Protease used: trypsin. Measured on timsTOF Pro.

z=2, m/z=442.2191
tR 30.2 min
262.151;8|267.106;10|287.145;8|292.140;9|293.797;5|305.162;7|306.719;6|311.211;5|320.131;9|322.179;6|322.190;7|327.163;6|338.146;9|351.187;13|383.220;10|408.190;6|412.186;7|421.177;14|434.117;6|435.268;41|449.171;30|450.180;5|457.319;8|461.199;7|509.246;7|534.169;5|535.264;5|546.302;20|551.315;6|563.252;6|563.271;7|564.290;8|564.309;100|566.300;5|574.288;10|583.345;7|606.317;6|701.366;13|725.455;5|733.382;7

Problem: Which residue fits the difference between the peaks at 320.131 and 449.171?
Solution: The step is 129.040; glutamate (E) has residue mass 129.043 and matches it.

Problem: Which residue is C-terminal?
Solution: R (arginine).

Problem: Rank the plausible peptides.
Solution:
1. (pyro)-QAHELFR (near certain)

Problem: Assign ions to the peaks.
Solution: 435.268 [y3] | 564.309 [y4] | 701.366 [y5] | 351.187 [y5^2] | 320.131 [b3] | 449.171 [b4] | 305.162 [y2-NH3] | 546.302 [y4-H2O] | 292.140 [a3] | 421.177 [a4] | 267.106 [int(HE)] | 338.146 [int(AHE)]

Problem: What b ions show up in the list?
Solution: b3 and b4.

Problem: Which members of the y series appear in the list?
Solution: y3, y4 and y5.

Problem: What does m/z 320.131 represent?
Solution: At m/z 320.131: b3, corresponding to the first 3 residues (QAH), charge 1+.